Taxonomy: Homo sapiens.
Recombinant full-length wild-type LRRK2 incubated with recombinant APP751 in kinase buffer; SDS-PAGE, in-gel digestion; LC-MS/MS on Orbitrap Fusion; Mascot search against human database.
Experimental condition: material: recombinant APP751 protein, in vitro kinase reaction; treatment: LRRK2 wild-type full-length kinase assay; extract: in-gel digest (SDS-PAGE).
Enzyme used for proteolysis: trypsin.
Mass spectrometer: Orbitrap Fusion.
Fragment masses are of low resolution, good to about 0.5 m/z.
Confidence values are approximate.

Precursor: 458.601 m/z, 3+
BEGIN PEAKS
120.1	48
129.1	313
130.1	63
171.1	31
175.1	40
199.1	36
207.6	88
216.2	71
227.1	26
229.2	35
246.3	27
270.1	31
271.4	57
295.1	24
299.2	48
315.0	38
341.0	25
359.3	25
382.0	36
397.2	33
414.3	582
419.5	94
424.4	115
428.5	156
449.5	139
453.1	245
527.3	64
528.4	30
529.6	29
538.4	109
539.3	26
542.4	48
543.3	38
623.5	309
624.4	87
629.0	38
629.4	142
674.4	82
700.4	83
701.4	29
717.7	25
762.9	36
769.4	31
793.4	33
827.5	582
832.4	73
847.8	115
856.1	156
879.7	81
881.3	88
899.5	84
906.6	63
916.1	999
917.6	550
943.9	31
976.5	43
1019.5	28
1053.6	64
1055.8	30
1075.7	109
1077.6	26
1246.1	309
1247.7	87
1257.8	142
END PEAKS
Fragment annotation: imm. F (120.1), y_1 (175.1), y_4^2 (207.6), y_2-17 (229.2), y_2 (246.3), y_4 (414.3), y_8^2 (424.4), b_5 (527.3), b_5 13C (528.4), y_10^2 (538.4), y_5 (542.4), y_12^2 (623.5), y_6 (629.4), b_6 (674.4), y_7 (700.4), y_7 13C (701.4), b_8 (832.4), y_9 (976.5), y_10 (1075.7)
Matches:
* KGIVEFASKPAAR (confidence 99%)
Mods: none | Elemental formula: C62H104N18O17 | Calculated monoisotopic mass: 1372.7827 Da | Explained intensity: 28% | Protein match: Splicing factor, proline- and glutamine-rich (SFPQ, P23246) | Location: 413-425 | Observed mass: 1372.781 Da | Order not fixed by the main ion series: G2-I3, P10-A11